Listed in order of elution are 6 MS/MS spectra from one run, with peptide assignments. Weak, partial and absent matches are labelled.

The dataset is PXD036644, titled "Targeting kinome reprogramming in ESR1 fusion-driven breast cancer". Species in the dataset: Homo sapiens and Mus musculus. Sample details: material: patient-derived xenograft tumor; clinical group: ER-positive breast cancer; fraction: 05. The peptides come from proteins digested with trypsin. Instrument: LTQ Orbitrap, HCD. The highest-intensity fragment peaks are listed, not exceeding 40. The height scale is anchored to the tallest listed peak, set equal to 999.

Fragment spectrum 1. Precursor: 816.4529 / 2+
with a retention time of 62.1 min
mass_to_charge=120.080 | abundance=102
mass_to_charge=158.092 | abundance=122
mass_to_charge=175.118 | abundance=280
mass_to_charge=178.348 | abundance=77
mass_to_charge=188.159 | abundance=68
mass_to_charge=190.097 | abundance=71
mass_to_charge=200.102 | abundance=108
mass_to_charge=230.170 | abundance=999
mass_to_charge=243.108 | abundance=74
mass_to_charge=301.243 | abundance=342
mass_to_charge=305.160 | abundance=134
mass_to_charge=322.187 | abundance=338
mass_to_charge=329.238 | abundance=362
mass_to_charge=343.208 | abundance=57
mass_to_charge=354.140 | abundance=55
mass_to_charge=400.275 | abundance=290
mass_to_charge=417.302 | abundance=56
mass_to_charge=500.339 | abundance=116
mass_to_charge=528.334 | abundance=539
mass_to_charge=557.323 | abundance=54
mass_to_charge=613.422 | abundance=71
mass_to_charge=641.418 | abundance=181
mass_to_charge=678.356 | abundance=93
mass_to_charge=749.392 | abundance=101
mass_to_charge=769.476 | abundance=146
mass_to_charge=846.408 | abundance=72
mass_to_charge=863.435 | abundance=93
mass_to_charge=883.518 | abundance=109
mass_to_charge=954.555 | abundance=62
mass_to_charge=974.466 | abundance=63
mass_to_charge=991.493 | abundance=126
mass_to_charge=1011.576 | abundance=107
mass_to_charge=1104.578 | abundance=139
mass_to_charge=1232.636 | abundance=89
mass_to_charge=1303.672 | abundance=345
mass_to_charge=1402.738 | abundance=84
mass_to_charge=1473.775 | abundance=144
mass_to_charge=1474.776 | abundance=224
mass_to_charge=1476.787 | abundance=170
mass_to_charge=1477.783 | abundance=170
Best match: (+229.16)-VAQIQNAGLGEFR
Reliability: almost certain, 99%
Calculated monoisotopic mass: 1630.8994 Da
Intensity explained: 82%
Bonds covered: 10 of 12
Observed mass: 1630.891 Da
Explained peaks:
mass_to_charge=120.080 | abundance=102 | id=Imm-F
mass_to_charge=158.092 | abundance=122 | id=y1-NH3
mass_to_charge=175.118 | abundance=280 | id=y1
mass_to_charge=178.348 | abundance=77 | id=?
mass_to_charge=188.159 | abundance=68 | id=?
mass_to_charge=190.097 | abundance=71 | id=?
mass_to_charge=200.102 | abundance=108 | id=int. AQ
mass_to_charge=230.170 | abundance=999 | id=tag ion
mass_to_charge=243.108 | abundance=74 | id=int. QN
mass_to_charge=301.243 | abundance=342 | id=a1
mass_to_charge=305.160 | abundance=134 | id=y2-NH3
mass_to_charge=322.187 | abundance=338 | id=y2
mass_to_charge=329.238 | abundance=362 | id=b1
mass_to_charge=343.208 | abundance=57 | id=?
mass_to_charge=354.140 | abundance=55 | id=?
mass_to_charge=400.275 | abundance=290 | id=b2
mass_to_charge=417.302 | abundance=56 | id=?
mass_to_charge=500.339 | abundance=116 | id=a3
mass_to_charge=528.334 | abundance=539 | id=b3
mass_to_charge=557.323 | abundance=54 | id=?
mass_to_charge=613.422 | abundance=71 | id=a4
mass_to_charge=641.418 | abundance=181 | id=b4
mass_to_charge=678.356 | abundance=93 | id=y6
mass_to_charge=749.392 | abundance=101 | id=y7
mass_to_charge=769.476 | abundance=146 | id=b5
mass_to_charge=846.408 | abundance=72 | id=y8-NH3
mass_to_charge=863.435 | abundance=93 | id=y8
mass_to_charge=883.518 | abundance=109 | id=b6
mass_to_charge=954.555 | abundance=62 | id=b7
mass_to_charge=974.466 | abundance=63 | id=y9-NH3
mass_to_charge=991.493 | abundance=126 | id=y9
mass_to_charge=1011.576 | abundance=107 | id=b8
mass_to_charge=1104.578 | abundance=139 | id=y10
mass_to_charge=1232.636 | abundance=89 | id=y11
mass_to_charge=1303.672 | abundance=345 | id=y12
mass_to_charge=1402.738 | abundance=84 | id=?
mass_to_charge=1473.775 | abundance=144 | id=?
mass_to_charge=1474.776 | abundance=224 | id=?
mass_to_charge=1476.787 | abundance=170 | id=?
mass_to_charge=1477.783 | abundance=170 | id=?

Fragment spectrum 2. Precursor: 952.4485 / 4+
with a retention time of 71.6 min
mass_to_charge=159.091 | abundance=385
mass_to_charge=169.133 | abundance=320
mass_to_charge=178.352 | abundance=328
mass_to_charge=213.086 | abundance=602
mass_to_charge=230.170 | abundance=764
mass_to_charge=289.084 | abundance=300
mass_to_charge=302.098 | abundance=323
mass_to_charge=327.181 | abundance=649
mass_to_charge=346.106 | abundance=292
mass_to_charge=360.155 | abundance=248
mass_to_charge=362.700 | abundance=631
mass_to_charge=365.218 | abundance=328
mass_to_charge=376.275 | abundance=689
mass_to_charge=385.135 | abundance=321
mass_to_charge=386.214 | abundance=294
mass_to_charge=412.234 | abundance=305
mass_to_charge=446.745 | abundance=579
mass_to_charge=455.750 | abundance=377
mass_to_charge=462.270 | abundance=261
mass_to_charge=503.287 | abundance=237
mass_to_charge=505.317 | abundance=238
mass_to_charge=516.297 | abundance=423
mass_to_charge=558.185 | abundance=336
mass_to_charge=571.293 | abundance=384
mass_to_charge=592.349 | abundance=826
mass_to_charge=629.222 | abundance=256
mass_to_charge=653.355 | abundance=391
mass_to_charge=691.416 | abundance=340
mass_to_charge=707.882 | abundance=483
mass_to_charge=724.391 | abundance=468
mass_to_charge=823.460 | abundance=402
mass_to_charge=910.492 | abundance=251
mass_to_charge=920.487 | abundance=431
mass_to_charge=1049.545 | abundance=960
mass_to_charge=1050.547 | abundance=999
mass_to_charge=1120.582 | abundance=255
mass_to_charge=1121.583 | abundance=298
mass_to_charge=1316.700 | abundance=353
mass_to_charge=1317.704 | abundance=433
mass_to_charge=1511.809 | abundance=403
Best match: (+229.16)-ASAGHAVSITQDDGGADDWETDPDFVNDVSEK(+229.16)
Reliability: highly likely, 90%
Calculated monoisotopic mass: 3805.7597 Da
Intensity explained: 56%
Bonds covered: 10 of 31
Observed mass: 3805.765 Da
Explained peaks:
mass_to_charge=159.091 | abundance=385 | id=Imm-W
mass_to_charge=169.133 | abundance=320 | id=?
mass_to_charge=178.352 | abundance=328 | id=?
mass_to_charge=213.086 | abundance=602 | id=int. DP
mass_to_charge=230.170 | abundance=764 | id=tag ion
mass_to_charge=289.084 | abundance=300 | id=?
mass_to_charge=302.098 | abundance=323 | id=int. ADD
mass_to_charge=327.181 | abundance=649 | id=b5++
mass_to_charge=346.106 | abundance=292 | id=?
mass_to_charge=360.155 | abundance=248 | id=int. PDF
mass_to_charge=362.700 | abundance=631 | id=b6++
mass_to_charge=365.218 | abundance=328 | id=?
mass_to_charge=376.275 | abundance=689 | id=y1
mass_to_charge=385.135 | abundance=321 | id=?
mass_to_charge=386.214 | abundance=294 | id=?
mass_to_charge=412.234 | abundance=305 | id=b7++
mass_to_charge=446.745 | abundance=579 | id=b8-H2O++
mass_to_charge=455.750 | abundance=377 | id=b8++
mass_to_charge=462.270 | abundance=261 | id=?
mass_to_charge=503.287 | abundance=237 | id=b9-H2O++
mass_to_charge=505.317 | abundance=238 | id=y2
mass_to_charge=516.297 | abundance=423 | id=b4
mass_to_charge=558.185 | abundance=336 | id=?
mass_to_charge=571.293 | abundance=384 | id=?
mass_to_charge=592.349 | abundance=826 | id=y3
mass_to_charge=629.222 | abundance=256 | id=?
mass_to_charge=653.355 | abundance=391 | id=b5
mass_to_charge=691.416 | abundance=340 | id=y4
mass_to_charge=707.882 | abundance=483 | id=?
mass_to_charge=724.391 | abundance=468 | id=b6
mass_to_charge=823.460 | abundance=402 | id=b7
mass_to_charge=910.492 | abundance=251 | id=b8
mass_to_charge=920.487 | abundance=431 | id=y6
mass_to_charge=1049.545 | abundance=960 | id=?
mass_to_charge=1050.547 | abundance=999 | id=?
mass_to_charge=1120.582 | abundance=255 | id=?
mass_to_charge=1121.583 | abundance=298 | id=?
mass_to_charge=1316.700 | abundance=353 | id=?
mass_to_charge=1317.704 | abundance=433 | id=?
mass_to_charge=1511.809 | abundance=403 | id=?

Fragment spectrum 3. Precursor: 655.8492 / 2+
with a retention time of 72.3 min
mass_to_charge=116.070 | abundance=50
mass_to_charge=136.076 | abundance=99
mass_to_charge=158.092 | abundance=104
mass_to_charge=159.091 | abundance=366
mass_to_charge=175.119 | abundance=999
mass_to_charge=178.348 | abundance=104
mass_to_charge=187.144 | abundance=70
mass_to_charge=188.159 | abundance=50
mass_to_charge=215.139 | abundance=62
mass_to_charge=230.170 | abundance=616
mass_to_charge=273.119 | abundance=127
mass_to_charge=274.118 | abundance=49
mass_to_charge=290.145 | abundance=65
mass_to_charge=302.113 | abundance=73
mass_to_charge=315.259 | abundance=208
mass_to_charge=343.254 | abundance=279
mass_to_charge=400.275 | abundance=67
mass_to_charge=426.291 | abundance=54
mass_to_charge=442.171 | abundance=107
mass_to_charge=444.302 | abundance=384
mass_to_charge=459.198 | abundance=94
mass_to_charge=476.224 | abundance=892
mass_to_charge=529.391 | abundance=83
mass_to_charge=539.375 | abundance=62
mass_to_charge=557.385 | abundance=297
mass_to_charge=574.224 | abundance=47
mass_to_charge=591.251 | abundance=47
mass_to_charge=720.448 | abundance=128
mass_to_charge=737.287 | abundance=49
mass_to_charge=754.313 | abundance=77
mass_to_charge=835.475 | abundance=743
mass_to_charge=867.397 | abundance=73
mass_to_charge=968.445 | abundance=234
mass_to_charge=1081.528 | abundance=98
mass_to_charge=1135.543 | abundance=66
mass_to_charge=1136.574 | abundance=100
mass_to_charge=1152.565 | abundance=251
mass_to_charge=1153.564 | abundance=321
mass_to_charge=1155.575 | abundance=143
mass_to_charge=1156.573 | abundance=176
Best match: (+229.16)-LTIYDWDR
Reliability: almost certain, 99%
Calculated monoisotopic mass: 1309.6869 Da
Intensity explained: 82%
Bonds covered: 7 of 7
Observed mass: 1309.684 Da
Explained peaks:
mass_to_charge=116.070 | abundance=50 | id=?
mass_to_charge=136.076 | abundance=99 | id=Imm-Y
mass_to_charge=158.092 | abundance=104 | id=y1-NH3
mass_to_charge=159.091 | abundance=366 | id=Imm-W
mass_to_charge=175.119 | abundance=999 | id=y1
mass_to_charge=178.348 | abundance=104 | id=?
mass_to_charge=187.144 | abundance=70 | id=int. TI-CO
mass_to_charge=188.159 | abundance=50 | id=?
mass_to_charge=215.139 | abundance=62 | id=int. TI
mass_to_charge=230.170 | abundance=616 | id=tag ion
mass_to_charge=273.119 | abundance=127 | id=y2-NH3
mass_to_charge=274.118 | abundance=49 | id=int. DW-CO
mass_to_charge=290.145 | abundance=65 | id=y2
mass_to_charge=302.113 | abundance=73 | id=int. DW
mass_to_charge=315.259 | abundance=208 | id=a1
mass_to_charge=343.254 | abundance=279 | id=b1
mass_to_charge=400.275 | abundance=67 | id=?
mass_to_charge=426.291 | abundance=54 | id=b2-H2O
mass_to_charge=442.171 | abundance=107 | id=?
mass_to_charge=444.302 | abundance=384 | id=b2
mass_to_charge=459.198 | abundance=94 | id=y3-NH3
mass_to_charge=476.224 | abundance=892 | id=y3
mass_to_charge=529.391 | abundance=83 | id=a3
mass_to_charge=539.375 | abundance=62 | id=b3-H2O
mass_to_charge=557.385 | abundance=297 | id=b3
mass_to_charge=574.224 | abundance=47 | id=y4-NH3
mass_to_charge=591.251 | abundance=47 | id=y4
mass_to_charge=720.448 | abundance=128 | id=b4
mass_to_charge=737.287 | abundance=49 | id=y5-NH3
mass_to_charge=754.313 | abundance=77 | id=y5
mass_to_charge=835.475 | abundance=743 | id=b5
mass_to_charge=867.397 | abundance=73 | id=y6
mass_to_charge=968.445 | abundance=234 | id=y7
mass_to_charge=1081.528 | abundance=98 | id=?
mass_to_charge=1135.543 | abundance=66 | id=?
mass_to_charge=1136.574 | abundance=100 | id=b7
mass_to_charge=1152.565 | abundance=251 | id=?
mass_to_charge=1153.564 | abundance=321 | id=?
mass_to_charge=1155.575 | abundance=143 | id=?
mass_to_charge=1156.573 | abundance=176 | id=?

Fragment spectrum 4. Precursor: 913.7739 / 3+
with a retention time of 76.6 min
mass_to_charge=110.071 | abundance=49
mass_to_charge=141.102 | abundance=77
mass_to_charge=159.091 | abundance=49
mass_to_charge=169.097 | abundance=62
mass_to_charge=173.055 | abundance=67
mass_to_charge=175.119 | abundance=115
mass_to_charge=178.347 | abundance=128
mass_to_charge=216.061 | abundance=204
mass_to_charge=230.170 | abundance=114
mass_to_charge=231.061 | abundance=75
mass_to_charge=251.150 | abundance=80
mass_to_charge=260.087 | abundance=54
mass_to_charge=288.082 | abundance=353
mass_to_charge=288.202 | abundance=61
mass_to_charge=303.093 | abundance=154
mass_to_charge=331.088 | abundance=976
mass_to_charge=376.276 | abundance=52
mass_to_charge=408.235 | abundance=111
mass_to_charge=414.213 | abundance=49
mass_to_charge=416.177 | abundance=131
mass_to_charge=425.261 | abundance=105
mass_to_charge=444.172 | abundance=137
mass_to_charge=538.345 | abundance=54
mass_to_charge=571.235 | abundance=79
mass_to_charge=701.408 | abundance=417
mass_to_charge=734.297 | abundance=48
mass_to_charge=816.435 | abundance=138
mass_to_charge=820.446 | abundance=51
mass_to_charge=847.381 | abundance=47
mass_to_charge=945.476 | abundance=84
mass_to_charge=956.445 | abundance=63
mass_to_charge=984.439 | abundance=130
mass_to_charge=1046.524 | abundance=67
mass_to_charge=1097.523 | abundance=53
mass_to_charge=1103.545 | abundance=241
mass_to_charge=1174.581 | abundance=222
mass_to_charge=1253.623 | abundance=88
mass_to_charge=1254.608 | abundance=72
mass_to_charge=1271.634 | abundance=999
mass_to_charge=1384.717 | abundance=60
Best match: (+229.16)-YVNNYTNSFGGEWSAPDTMK(+229.16)
Reliability: about even, 60%
Other possibilities: (+229.16)-GSAPMGPGC(+57.02)K(+229.16)QNC(+57.02)GSWSC(+57.02)ALR, less likely, 10%
Observed mass: 2738.300 Da
Explained peaks for the leading candidate:
mass_to_charge=110.071 | abundance=49 | id=?
mass_to_charge=141.102 | abundance=77 | id=?
mass_to_charge=159.091 | abundance=49 | id=Imm-W
mass_to_charge=169.097 | abundance=62 | id=?
mass_to_charge=173.055 | abundance=67 | id=?
mass_to_charge=175.119 | abundance=115 | id=?
mass_to_charge=178.347 | abundance=128 | id=?
mass_to_charge=216.061 | abundance=204 | id=?
mass_to_charge=230.170 | abundance=114 | id=tag ion
mass_to_charge=231.061 | abundance=75 | id=?
mass_to_charge=251.150 | abundance=80 | id=?
mass_to_charge=260.087 | abundance=54 | id=?
mass_to_charge=288.082 | abundance=353 | id=?
mass_to_charge=288.202 | abundance=61 | id=?
mass_to_charge=303.093 | abundance=154 | id=?
mass_to_charge=331.088 | abundance=976 | id=?
mass_to_charge=376.276 | abundance=52 | id=y1
mass_to_charge=408.235 | abundance=111 | id=?
mass_to_charge=414.213 | abundance=49 | id=?
mass_to_charge=416.177 | abundance=131 | id=?
mass_to_charge=425.261 | abundance=105 | id=?
mass_to_charge=444.172 | abundance=137 | id=?
mass_to_charge=538.345 | abundance=54 | id=?
mass_to_charge=571.235 | abundance=79 | id=?
mass_to_charge=701.408 | abundance=417 | id=?
mass_to_charge=734.297 | abundance=48 | id=?
mass_to_charge=816.435 | abundance=138 | id=?
mass_to_charge=820.446 | abundance=51 | id=y5
mass_to_charge=847.381 | abundance=47 | id=?
mass_to_charge=945.476 | abundance=84 | id=?
mass_to_charge=956.445 | abundance=63 | id=?
mass_to_charge=984.439 | abundance=130 | id=?
mass_to_charge=1046.524 | abundance=67 | id=?
mass_to_charge=1097.523 | abundance=53 | id=?
mass_to_charge=1103.545 | abundance=241 | id=?
mass_to_charge=1174.581 | abundance=222 | id=?
mass_to_charge=1253.623 | abundance=88 | id=?
mass_to_charge=1254.608 | abundance=72 | id=?
mass_to_charge=1271.634 | abundance=999 | id=?
mass_to_charge=1384.717 | abundance=60 | id=?

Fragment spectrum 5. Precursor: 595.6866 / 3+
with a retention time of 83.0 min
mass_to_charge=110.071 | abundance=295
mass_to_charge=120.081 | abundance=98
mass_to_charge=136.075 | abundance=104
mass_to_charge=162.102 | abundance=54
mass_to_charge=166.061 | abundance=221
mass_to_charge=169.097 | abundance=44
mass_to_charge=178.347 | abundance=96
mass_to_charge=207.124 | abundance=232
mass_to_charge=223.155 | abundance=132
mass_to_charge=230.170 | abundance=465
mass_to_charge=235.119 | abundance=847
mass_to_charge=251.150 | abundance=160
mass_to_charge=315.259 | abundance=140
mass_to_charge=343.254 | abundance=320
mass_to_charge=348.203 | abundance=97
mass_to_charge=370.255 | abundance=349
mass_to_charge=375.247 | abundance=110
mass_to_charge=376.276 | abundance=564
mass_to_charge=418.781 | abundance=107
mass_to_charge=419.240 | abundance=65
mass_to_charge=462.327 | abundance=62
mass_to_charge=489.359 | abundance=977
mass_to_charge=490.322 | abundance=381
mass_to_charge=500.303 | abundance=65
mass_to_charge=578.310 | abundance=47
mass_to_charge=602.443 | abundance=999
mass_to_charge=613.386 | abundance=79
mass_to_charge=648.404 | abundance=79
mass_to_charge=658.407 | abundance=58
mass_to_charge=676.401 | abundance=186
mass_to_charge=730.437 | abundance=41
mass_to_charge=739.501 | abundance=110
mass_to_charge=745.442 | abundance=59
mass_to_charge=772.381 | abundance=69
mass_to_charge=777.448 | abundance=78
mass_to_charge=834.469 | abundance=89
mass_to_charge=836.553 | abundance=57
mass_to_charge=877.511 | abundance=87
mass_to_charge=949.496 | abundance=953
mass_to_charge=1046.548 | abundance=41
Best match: (+229.16)-LFWTGDPHLIK(+229.16)
Reliability: almost certain, 99%
Calculated monoisotopic mass: 1784.0391 Da
Intensity explained: 87%
Bonds covered: 10 of 10
Observed mass: 1784.038 Da
Explained peaks:
mass_to_charge=110.071 | abundance=295 | id=Imm-H
mass_to_charge=120.081 | abundance=98 | id=Imm-F
mass_to_charge=136.075 | abundance=104 | id=?
mass_to_charge=162.102 | abundance=54 | id=?
mass_to_charge=166.061 | abundance=221 | id=?
mass_to_charge=169.097 | abundance=44 | id=?
mass_to_charge=178.347 | abundance=96 | id=?
mass_to_charge=207.124 | abundance=232 | id=int. PH-CO
mass_to_charge=223.155 | abundance=132 | id=int. HL-CO
mass_to_charge=230.170 | abundance=465 | id=tag ion
mass_to_charge=235.119 | abundance=847 | id=int. PH
mass_to_charge=251.150 | abundance=160 | id=int. HL
mass_to_charge=315.259 | abundance=140 | id=a1
mass_to_charge=343.254 | abundance=320 | id=b1
mass_to_charge=348.203 | abundance=97 | id=int. PHL
mass_to_charge=370.255 | abundance=349 | id=y4++
mass_to_charge=375.247 | abundance=110 | id=?
mass_to_charge=376.276 | abundance=564 | id=y1
mass_to_charge=418.781 | abundance=107 | id=y5++
mass_to_charge=419.240 | abundance=65 | id=?
mass_to_charge=462.327 | abundance=62 | id=a2
mass_to_charge=489.359 | abundance=977 | id=y2
mass_to_charge=490.322 | abundance=381 | id=b2
mass_to_charge=500.303 | abundance=65 | id=?
mass_to_charge=578.310 | abundance=47 | id=?
mass_to_charge=602.443 | abundance=999 | id=y3
mass_to_charge=613.386 | abundance=79 | id=?
mass_to_charge=648.404 | abundance=79 | id=a3
mass_to_charge=658.407 | abundance=58 | id=?
mass_to_charge=676.401 | abundance=186 | id=b3
mass_to_charge=730.437 | abundance=41 | id=?
mass_to_charge=739.501 | abundance=110 | id=y4
mass_to_charge=745.442 | abundance=59 | id=?
mass_to_charge=772.381 | abundance=69 | id=?
mass_to_charge=777.448 | abundance=78 | id=b4
mass_to_charge=834.469 | abundance=89 | id=b5
mass_to_charge=836.553 | abundance=57 | id=y5
mass_to_charge=877.511 | abundance=87 | id=?
mass_to_charge=949.496 | abundance=953 | id=b6
mass_to_charge=1046.548 | abundance=41 | id=b7

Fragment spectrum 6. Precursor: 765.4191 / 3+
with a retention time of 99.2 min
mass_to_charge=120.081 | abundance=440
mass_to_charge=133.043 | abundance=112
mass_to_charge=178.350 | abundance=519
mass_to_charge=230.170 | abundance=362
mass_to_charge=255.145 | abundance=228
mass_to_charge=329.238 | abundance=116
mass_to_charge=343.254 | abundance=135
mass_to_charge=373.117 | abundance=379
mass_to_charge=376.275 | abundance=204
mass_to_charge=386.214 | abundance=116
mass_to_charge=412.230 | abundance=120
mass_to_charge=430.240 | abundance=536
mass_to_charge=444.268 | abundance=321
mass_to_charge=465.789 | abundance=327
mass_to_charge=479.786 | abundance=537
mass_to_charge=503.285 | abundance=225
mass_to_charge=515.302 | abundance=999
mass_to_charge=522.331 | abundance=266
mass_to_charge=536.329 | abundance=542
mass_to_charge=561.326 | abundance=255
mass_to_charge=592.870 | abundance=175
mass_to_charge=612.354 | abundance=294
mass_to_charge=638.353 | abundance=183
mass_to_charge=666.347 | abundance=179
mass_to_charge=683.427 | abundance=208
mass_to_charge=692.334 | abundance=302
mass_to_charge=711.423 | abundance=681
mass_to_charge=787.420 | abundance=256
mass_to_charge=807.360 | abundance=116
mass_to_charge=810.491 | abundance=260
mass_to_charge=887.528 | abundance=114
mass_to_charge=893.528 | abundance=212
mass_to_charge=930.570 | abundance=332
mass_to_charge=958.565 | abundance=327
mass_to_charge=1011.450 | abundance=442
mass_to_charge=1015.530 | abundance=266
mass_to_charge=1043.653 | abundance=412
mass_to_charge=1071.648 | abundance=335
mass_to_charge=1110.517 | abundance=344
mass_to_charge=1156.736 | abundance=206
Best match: (+229.16)-RPFGISALIVGFDFDGTPR
Reliability: highly likely, 90%
Calculated monoisotopic mass: 2293.2422 Da
Intensity explained: 48%
Bonds covered: 8 of 18
Observed mass: 2293.235 Da
Explained peaks:
mass_to_charge=120.081 | abundance=440 | id=Imm-F
mass_to_charge=133.043 | abundance=112 | id=?
mass_to_charge=178.350 | abundance=519 | id=?
mass_to_charge=230.170 | abundance=362 | id=tag ion
mass_to_charge=255.145 | abundance=228 | id=y2-NH3
mass_to_charge=329.238 | abundance=116 | id=?
mass_to_charge=343.254 | abundance=135 | id=?
mass_to_charge=373.117 | abundance=379 | id=?
mass_to_charge=376.275 | abundance=204 | id=?
mass_to_charge=386.214 | abundance=116 | id=?
mass_to_charge=412.230 | abundance=120 | id=y4-H2O
mass_to_charge=430.240 | abundance=536 | id=y4
mass_to_charge=444.268 | abundance=321 | id=b6++
mass_to_charge=465.789 | abundance=327 | id=?
mass_to_charge=479.786 | abundance=537 | id=b7++
mass_to_charge=503.285 | abundance=225 | id=?
mass_to_charge=515.302 | abundance=999 | id=?
mass_to_charge=522.331 | abundance=266 | id=?
mass_to_charge=536.329 | abundance=542 | id=b8++
mass_to_charge=561.326 | abundance=255 | id=?
mass_to_charge=592.870 | abundance=175 | id=b9++
mass_to_charge=612.354 | abundance=294 | id=?
mass_to_charge=638.353 | abundance=183 | id=?
mass_to_charge=666.347 | abundance=179 | id=?
mass_to_charge=683.427 | abundance=208 | id=?
mass_to_charge=692.334 | abundance=302 | id=y6
mass_to_charge=711.423 | abundance=681 | id=?
mass_to_charge=787.420 | abundance=256 | id=?
mass_to_charge=807.360 | abundance=116 | id=y7
mass_to_charge=810.491 | abundance=260 | id=?
mass_to_charge=887.528 | abundance=114 | id=b6
mass_to_charge=893.528 | abundance=212 | id=?
mass_to_charge=930.570 | abundance=332 | id=a7
mass_to_charge=958.565 | abundance=327 | id=b7
mass_to_charge=1011.450 | abundance=442 | id=y9
mass_to_charge=1015.530 | abundance=266 | id=?
mass_to_charge=1043.653 | abundance=412 | id=a8
mass_to_charge=1071.648 | abundance=335 | id=b8
mass_to_charge=1110.517 | abundance=344 | id=y10
mass_to_charge=1156.736 | abundance=206 | id=?